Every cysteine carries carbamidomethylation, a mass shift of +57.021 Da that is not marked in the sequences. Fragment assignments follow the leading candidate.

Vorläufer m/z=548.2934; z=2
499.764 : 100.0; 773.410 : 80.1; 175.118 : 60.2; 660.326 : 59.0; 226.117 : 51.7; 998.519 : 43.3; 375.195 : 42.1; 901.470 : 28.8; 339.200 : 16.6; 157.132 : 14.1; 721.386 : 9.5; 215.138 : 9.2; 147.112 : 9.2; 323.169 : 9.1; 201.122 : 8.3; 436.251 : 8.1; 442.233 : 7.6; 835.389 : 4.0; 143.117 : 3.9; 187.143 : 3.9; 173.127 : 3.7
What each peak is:
y1	175.118
y3	375.195
y6	660.326
y7	773.410
y8	901.470
y9	998.519
y9++	499.764
b3	323.169
b4	436.251
b7	721.386
y8-H2O++	442.233
int PQ	226.117
int PQL	339.200
Suggested sequence: PPQLIGDAER (prob. 99%)
Modifications: none; Formula: C47H78N14O16; Calculated mass: 1094.5720 Da; Explained intensity: 90%; Cleavage: one end was not made by the enzyme; Order taken from the database: I5-D7, A8-E9

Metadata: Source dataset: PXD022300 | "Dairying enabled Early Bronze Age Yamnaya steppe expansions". Enzyme: trypsin. Source instrument: Q Exactive HF.